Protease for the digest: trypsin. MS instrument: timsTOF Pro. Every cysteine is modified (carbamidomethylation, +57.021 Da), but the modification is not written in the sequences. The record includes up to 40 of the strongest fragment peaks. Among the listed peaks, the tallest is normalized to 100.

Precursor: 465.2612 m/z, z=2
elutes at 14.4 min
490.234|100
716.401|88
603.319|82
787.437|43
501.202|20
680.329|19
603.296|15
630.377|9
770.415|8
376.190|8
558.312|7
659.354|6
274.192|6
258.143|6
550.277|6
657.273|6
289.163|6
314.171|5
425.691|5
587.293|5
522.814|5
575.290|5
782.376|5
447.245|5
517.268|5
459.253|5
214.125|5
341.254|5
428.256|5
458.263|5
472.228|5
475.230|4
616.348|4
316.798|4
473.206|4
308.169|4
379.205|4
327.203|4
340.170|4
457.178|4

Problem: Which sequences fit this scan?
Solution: AAALINSNR (0.99)

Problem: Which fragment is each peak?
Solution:
490.23 y4
716.40 y6
603.32 y5
787.44 y7
770.42 y7-17
376.19 y3
289.16 y2
472.23 y4-18
473.21 y4-17
327.20 b4

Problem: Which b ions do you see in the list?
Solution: b4.